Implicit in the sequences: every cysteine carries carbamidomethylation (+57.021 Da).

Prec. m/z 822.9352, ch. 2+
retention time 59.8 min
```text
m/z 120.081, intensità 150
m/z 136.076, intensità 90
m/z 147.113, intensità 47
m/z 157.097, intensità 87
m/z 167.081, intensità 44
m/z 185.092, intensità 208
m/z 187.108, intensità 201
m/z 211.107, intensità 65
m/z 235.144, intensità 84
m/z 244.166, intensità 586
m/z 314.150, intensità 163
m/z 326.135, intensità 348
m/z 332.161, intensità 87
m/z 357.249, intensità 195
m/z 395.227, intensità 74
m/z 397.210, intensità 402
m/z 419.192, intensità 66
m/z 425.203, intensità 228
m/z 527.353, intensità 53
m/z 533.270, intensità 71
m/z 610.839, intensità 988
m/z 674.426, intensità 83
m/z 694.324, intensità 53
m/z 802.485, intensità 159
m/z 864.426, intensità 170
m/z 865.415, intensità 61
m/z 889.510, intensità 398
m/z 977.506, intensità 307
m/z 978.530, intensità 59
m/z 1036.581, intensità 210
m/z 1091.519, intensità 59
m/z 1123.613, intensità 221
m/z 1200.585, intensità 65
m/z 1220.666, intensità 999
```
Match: [Gln->pyro-Glu]-QVDVPSFSGAFGILPK
Conf.: 99%
Not ruled out: nothing close
Elemental formula: C78H117N17O22 | Cleavages seen: 12 of 15 | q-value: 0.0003 | Measured neutral mass: 1643.856 Da
Ions assigned:
1220.666 y12
610.839 y12++
244.166 y2
397.210 a4
889.510 y9
326.135 b3
425.203 b4
1123.613 y11
1036.581 y10
185.092 internal PS
357.249 y3
314.150 internal PSF-H2O
802.485 y8
120.081 imm(F)
157.097 internal PS-CO
332.161 internal PSF
674.426 y6
419.192 internal PSFS
211.107 b2
527.353 y5
147.113 y1
167.081 internal PS-H2O

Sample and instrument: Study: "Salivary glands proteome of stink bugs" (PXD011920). Comparative proteomics of salivary glands from two phytophagous stink bugs, the invasive brown marmorated stink bug and the native southern green stink bug, to characterise salivary proteins potentially involved in plant-insect interactions. Salivary glands were dissected from mature females of each species and analysed by LC-MS/MS. Salivary glands of four mature females per species dissected, sonicated in extraction buffer, centrifuged; reduced, alkylated, 2D Clean-Up Kit, in-solution trypsin digestion; nanoLC-ESI Q Exactive Plus, positive mode. Proteins were cut into peptides with trypsin. Instrument for these spectra: Q Exactive Plus.